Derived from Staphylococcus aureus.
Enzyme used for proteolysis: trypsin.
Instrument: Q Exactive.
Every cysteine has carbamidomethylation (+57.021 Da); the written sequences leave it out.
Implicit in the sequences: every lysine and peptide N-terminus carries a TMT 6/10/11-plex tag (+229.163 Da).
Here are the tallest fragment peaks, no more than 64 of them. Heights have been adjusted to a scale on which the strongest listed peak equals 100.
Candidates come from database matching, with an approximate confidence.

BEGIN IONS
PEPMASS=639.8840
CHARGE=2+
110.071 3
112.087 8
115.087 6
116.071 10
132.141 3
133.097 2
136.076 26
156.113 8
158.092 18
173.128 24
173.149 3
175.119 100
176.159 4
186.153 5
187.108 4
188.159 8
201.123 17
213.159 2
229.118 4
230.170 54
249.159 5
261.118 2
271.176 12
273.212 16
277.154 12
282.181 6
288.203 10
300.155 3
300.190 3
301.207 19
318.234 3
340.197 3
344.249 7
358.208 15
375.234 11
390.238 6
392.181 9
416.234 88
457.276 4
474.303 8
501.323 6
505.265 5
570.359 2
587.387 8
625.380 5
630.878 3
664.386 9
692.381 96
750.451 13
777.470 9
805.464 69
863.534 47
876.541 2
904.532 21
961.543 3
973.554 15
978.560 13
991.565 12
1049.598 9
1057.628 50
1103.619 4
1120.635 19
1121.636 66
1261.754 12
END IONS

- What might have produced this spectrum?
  {"ADIYLVSIR": 0.99}

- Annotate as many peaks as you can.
  112.09 Imm-R-NH3, 136.08 Imm-Y, 158.09 y1-NH3, 173.13 int SI-CO, 175.12 y1, 187.11 int VS, 201.12 int SI, 213.16 int LV, 229.12 int DI, 230.17 tag ion, 249.16 int IY-CO, 271.18 y2-NH3, 273.21 a1, 277.15 int IY, 282.18 int LVS-H2O, 288.20 y2, 300.19 int LVS, 301.21 b1, 358.21 y3-NH3, 375.23 y3, 390.24 int IYL, 392.18 int DIY, 416.23 b2, 457.28 y4-NH3, 474.30 y4, 501.32 a3, 505.27 int DIYL, 570.36 y5-NH3, 587.39 y5, 630.88 precursor-H2O++, 664.39 a4, 692.38 b4, 750.45 y6, 777.47 a5, 805.46 b5, 863.53 y7, 876.54 a6, 904.53 b6, 973.55 b7-H2O, 978.56 y8, 991.57 b7

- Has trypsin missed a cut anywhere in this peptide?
  Zero.

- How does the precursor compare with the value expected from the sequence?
  Expected m/z 639.8846; deviation -0.9 ppm.